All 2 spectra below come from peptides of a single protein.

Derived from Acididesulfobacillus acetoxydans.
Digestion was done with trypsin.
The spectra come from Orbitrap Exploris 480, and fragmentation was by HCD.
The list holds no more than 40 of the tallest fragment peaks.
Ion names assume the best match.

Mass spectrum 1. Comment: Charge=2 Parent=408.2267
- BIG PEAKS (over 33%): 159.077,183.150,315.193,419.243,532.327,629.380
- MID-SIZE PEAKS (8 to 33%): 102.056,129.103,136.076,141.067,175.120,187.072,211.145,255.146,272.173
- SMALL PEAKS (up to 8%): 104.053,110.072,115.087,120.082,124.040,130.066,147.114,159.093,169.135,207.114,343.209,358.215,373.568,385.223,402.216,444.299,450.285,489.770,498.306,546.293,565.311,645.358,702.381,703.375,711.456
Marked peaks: 629.380 = y5+, 315.193 = y5++, 419.243 = y3+, 532.327 = y4+, 159.077 = a2+, 183.150 = int(PL-CO), 211.145 = int(PL), 187.072 = b2+, 272.173 = y2+, 175.120 = y1+, 102.056 = E immonium, 255.146 = y2-NH3+, 402.216 = y3-NH3+, 358.215 = int(PLF), 120.082 = F immonium
Leading candidate: GEPLFPR - secure, 99%

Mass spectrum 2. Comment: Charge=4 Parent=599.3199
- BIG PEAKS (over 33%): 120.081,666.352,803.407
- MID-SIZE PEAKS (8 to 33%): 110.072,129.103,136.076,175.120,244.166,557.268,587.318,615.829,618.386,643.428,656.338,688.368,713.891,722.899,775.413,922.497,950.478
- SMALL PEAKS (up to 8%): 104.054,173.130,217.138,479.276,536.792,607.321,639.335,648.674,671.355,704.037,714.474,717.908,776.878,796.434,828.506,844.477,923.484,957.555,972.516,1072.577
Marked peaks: 120.081 = F immonium, 666.352 = y12++, 803.407 = b7+, 656.338 = b6+, 615.829 = y11++, 950.478 = b8+, 557.268 = b5+, 722.899 = y13++, 587.318 = y10++, 175.120 = y1+, 643.428 = y5+, 713.891 = y13-H2O++, 775.413 = a7+, 828.506 = y7+, 796.434 = y14++, 536.792 = y9++, 957.555 = y8+, 479.276 = y8++, 1072.577 = y9+, 607.321 = y11-NH3++, 714.474 = y6+
Leading candidate: LRGDDVFFLTGTDENAQKIVR - secure, 99%

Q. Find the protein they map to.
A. Methionine--tRNA ligase (metG, A0A8S0WVU4).

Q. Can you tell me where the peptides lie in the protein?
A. LRGDDVFFLTGTDENAQKIVR (67-87), GEPLFPR (531-537).

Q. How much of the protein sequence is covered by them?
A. Coverage: 28 of 709 residues, 4%.